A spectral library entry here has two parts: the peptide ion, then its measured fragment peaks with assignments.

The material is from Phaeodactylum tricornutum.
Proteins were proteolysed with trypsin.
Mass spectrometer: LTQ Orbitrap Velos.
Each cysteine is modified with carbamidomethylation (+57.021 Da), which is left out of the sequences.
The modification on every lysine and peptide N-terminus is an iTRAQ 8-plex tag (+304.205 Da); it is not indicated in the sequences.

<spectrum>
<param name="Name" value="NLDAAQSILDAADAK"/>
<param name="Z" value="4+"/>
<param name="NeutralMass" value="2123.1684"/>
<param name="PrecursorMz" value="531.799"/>
<mass_to_charge>101.071 153.108 159.076 173.129 187.071 200.103 201.123 201.183 219.194 221.194 223.202 229.118 258.108 261.680 300.156 305.209 324.185 359.703 395.222 419.252 451.315 459.253 493.761 502.768 522.353 550.304 619.367 637.378 647.362 690.405 708.417 718.400 779.452 789.438 894.477 917.495 986.516 1004.526 1007.565 1117.610</mass_to_charge>
<rel>6 6 16 9 18 6 11 6 15 8 6 15 10 17 9 15 14 16 10 43 100 7 34 21 49 18 6 47 39 6 19 43 11 28 16 11 18 16 8 7</rel>
<label>"Imm-Q" "" "int. DA-CO" "int. SI-CO" "int. DA" "int. AQ" "int. SI" "" "" "" "" "int. LD" "int. DAA" "y2++" "int. LDA" "cleaved tag" "" "" "" "b1" "y1" "" "" "" "y2" "" "a3" "y3" "b3" "y4-H2O" "y4" "b4" "y5" "b5" "y6" "b6" "b7-H2O" "b7" "y7" "b8"</label>
</spectrum>
Probability: 0.99